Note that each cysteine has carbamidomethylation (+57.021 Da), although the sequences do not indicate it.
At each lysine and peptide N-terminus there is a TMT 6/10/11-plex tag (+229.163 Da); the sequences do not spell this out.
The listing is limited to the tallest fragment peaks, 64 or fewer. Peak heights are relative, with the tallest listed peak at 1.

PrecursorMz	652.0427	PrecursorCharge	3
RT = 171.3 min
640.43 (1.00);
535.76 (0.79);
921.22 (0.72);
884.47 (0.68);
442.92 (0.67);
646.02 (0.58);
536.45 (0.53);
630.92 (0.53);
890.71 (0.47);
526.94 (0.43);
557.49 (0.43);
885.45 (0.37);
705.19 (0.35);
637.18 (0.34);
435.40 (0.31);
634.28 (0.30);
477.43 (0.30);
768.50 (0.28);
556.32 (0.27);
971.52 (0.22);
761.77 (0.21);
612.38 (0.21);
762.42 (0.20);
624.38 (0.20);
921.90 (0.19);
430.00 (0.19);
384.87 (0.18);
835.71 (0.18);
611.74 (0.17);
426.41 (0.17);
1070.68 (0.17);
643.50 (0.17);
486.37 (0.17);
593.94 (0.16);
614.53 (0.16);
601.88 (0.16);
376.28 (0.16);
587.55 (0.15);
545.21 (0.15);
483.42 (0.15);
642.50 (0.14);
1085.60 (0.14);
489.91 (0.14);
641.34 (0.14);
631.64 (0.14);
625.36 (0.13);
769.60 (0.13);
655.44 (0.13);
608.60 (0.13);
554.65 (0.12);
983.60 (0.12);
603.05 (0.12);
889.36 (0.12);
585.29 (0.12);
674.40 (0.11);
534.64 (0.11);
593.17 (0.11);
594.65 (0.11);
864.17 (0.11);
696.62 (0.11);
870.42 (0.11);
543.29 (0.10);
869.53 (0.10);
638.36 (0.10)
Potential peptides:
1. QVVVLTNSPLEEQLR (99%)
Chemical formula: C83[13C]4H149N22[15N]O27; Monoisotopic mass: 1953.1098 Da; Backbone bonds with an ion: 9 of 14; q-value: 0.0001; From protein: Ubiquitin-like modifier-activating enzyme 1 (Uba1, Q5U300); Location: 160-174; Taxon: Rattus norvegicus; Neutral mass: 1953.106 Da; Order taken from the database: Q1-V3, P9-L10, E12-L14
Annotated peaks: y4 (545.21), y5 (674.40), y7 (884.47), y7++ (442.92), y8 (971.52), y8++ (486.37), y9 (1085.60), y9++ (543.29), y10++ (593.94), b3 (556.32), b4 (655.44), b5 (768.50), b6 (869.53), b7 (983.60), b8 (1070.68), b8++ (535.76), b11++ (705.19), b14++ (890.71), b8-H2O++ (526.94), parent-H2O+++ (646.02), b5 iso1 (769.60), y7 iso1 (885.45)

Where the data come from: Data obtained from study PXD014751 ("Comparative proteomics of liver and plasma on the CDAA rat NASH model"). Source species: Rattus norvegicus. The sample: strain: Han Wistar (RjHan:WI); time: 12 weeks on diet; diet: CDAA and CSAA animals mixed in one TMT plex. Digestion was done with trypsin. Fragment spectra were generated by CID and measured on Orbitrap Fusion Lumos. Fragment tolerance: 0.5 m/z.